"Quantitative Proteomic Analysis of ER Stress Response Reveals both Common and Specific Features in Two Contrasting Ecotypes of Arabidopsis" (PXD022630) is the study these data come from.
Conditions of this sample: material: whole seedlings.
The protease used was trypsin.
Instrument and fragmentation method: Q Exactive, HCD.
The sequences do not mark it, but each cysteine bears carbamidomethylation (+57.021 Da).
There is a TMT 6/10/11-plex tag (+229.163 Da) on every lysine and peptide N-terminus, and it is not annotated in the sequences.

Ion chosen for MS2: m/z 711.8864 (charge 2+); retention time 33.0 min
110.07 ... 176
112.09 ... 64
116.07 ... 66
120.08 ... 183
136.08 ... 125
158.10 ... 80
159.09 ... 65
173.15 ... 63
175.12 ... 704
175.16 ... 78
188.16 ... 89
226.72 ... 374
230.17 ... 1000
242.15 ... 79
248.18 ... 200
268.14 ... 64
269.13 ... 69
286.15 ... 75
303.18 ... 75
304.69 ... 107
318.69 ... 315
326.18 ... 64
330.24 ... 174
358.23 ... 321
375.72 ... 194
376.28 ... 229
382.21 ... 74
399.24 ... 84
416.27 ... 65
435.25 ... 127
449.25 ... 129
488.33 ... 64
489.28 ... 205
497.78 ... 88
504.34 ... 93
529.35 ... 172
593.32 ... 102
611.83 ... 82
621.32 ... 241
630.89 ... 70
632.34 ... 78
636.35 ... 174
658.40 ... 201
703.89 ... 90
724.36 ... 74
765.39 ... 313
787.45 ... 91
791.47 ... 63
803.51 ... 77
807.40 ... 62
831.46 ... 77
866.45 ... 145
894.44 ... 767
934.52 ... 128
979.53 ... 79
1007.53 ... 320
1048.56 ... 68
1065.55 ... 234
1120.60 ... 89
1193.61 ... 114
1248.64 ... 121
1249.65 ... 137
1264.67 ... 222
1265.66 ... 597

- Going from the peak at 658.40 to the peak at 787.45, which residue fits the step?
  They sit 129.05 apart, and that matches glutamate (E) (residue mass 129.04).

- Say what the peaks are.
  y1 175.12; y2 303.18; y3 416.27; y4 529.35; y5 658.40; y6 787.45; y7 934.52; y8 1065.55; b1 358.23; b2 489.28; b3 636.35; b4 765.39; b5 894.44; b6 1007.53; b7 1120.60; y1-17 158.10; y2-17 286.15; y3-17 399.24; a1 330.24; a5 866.45; a6 979.53; int LQ 242.15; Imm-R-17 112.09; Imm-F 120.08; cleaved tag 230.17

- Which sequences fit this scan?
  QMFEEILQR
Est. probability: 0.90
Likely co-fragmented peptide: FEDWIQK [z=2] - y1 376.28; y2 504.34; b3 621.32; y4 803.51; b4 807.40; b6 1048.56